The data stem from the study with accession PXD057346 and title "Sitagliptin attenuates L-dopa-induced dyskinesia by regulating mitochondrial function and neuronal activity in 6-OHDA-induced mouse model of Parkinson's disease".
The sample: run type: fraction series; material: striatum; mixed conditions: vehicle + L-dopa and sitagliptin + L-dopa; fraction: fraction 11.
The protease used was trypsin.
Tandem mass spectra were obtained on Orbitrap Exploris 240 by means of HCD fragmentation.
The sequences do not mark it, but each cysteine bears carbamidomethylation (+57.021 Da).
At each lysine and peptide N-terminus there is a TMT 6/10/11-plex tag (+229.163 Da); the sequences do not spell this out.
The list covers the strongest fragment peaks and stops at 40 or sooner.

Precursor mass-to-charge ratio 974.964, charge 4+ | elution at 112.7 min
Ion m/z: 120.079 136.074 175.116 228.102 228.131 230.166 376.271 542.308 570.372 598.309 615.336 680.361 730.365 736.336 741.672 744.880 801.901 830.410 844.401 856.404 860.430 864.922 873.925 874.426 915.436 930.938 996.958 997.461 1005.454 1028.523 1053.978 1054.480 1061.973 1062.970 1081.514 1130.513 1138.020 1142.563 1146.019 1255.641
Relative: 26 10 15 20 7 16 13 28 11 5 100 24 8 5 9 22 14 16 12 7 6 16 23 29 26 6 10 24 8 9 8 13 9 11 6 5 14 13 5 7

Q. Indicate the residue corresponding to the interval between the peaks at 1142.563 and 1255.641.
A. It works out to 113.078, which fits leucine or isoleucine (L/I) (residue mass 113.084).

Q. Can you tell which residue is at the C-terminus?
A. Arginine, symbol R.

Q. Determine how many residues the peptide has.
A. A total of 29 residues.

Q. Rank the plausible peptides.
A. FFKSDFEENGSM(+15.99)DNVCLFLNLANDPTIER (99%)

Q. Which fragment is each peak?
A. 175.116 -> y1; 615.336 -> y5; 730.365 -> y6; 844.401 -> y7; 915.436 -> y8; 1028.523 -> y9; 1142.563 -> y10; 1255.641 -> y11; 542.308 -> b5^2; 680.361 -> b7^2; 744.880 -> b8^2; 801.901 -> b9^2; 830.410 -> b10^2; 873.925 -> b11^2; 1061.973 -> b14^2; 598.309 -> y5-NH3; 864.922 -> b11-H2O^2; 228.131 -> int. LN; 120.079 -> imm(F); 230.166 -> whole tag; 874.426 -> b11^2 isotope

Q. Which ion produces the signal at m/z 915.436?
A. m/z 915.436, ion y8, the last 8 residues (ANDPTIER), charge 1+.

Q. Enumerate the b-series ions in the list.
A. b5, b7, b8, b9, b10, b11 and b14.